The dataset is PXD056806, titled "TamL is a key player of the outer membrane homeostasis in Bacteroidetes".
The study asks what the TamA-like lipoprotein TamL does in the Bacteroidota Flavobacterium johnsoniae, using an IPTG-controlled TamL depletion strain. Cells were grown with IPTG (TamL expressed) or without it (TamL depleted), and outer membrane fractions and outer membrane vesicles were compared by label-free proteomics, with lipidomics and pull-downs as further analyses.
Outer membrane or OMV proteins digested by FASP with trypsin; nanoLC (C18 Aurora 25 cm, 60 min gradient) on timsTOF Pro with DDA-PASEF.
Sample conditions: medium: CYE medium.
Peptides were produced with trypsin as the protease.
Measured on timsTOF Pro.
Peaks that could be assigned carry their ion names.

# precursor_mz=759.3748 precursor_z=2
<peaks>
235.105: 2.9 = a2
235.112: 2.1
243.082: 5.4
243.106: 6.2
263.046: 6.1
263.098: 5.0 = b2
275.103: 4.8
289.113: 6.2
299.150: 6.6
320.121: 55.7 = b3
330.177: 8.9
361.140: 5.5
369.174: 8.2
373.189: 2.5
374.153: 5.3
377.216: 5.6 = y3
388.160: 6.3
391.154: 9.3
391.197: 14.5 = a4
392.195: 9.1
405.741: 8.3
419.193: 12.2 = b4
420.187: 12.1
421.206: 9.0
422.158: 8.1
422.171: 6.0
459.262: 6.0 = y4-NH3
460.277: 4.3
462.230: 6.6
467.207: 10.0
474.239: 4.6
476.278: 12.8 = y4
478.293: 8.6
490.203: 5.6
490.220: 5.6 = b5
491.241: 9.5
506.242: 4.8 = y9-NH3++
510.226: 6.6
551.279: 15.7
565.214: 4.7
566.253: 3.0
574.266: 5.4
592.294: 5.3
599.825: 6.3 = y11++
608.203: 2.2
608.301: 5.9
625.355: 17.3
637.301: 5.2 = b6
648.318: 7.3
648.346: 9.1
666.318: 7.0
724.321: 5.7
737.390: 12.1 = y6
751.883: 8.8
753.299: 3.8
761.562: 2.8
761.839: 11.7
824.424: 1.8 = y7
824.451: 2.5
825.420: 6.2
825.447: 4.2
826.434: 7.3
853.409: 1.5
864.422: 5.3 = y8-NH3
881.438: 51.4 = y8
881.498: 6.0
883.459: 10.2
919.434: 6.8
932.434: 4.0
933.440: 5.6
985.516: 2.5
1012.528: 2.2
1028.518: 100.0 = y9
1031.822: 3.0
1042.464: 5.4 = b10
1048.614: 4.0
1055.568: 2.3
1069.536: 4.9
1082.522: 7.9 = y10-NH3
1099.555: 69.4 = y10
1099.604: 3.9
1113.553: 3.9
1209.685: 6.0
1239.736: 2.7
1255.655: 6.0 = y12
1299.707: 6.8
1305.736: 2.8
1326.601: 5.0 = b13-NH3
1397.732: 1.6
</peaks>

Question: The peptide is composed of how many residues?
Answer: 14 amino acid residues.

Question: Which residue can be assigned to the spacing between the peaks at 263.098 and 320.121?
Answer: That is a gap of 57.023, so it matches glycine (G) (residue mass 57.021).

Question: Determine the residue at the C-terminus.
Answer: R, arginine.

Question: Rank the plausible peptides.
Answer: DFGVAFGSNFVTTR (0.99)

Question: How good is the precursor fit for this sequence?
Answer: The expected m/z is 759.3728, making the error +2.6 ppm.

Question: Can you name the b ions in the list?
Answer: b2, b3, b4, b5, b6 and b10.

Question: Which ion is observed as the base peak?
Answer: At m/z 1028.518 the ion is y9, which denotes the last 9 residues (FGSNFVTTR), charge 1+.